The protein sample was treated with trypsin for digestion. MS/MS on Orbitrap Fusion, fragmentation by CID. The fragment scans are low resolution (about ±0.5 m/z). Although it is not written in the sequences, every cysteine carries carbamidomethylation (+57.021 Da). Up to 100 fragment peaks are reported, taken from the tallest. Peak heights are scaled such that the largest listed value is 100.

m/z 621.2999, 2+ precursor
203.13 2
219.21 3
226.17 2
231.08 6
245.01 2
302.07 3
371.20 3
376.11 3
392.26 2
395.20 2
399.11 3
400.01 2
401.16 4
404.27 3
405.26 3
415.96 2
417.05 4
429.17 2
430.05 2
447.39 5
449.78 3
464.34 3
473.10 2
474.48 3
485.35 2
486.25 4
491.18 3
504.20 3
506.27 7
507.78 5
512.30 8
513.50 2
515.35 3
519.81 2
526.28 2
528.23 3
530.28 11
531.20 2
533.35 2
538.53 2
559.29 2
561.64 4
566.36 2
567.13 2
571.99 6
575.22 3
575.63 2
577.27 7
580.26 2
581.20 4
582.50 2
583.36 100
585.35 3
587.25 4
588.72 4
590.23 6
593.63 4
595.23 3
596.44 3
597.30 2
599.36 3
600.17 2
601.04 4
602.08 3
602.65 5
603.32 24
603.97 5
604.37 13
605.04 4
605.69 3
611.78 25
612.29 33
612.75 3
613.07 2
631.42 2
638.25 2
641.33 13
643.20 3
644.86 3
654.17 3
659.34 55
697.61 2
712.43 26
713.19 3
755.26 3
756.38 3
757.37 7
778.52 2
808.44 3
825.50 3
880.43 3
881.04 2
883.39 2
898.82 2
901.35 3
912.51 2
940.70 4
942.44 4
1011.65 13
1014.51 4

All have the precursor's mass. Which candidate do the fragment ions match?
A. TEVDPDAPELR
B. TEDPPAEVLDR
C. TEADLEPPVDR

C, which is TEADLEPPVDR. Matched b and y ions stand at 8 for A, 5 for B and 13 for C.

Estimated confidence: very high
Peak annotations: 203.13 -> a_2 | 231.08 -> b_2 | 371.20 -> y_3-H2O | 399.11 -> b_4-H2O | 486.25 -> y_4 | 512.30 -> b_5-H2O | 530.28 -> b_5 | 531.20 -> b_5 iso1 | 566.36 -> y_5-NH3 | 583.36 -> y_5 | 612.29 -> prec-H2O 2+ | 641.33 -> b_6-H2O | 659.34 -> b_6 | 712.43 -> y_6 | 808.44 -> y_7-NH3 | 825.50 -> y_7 | 1011.65 -> y_9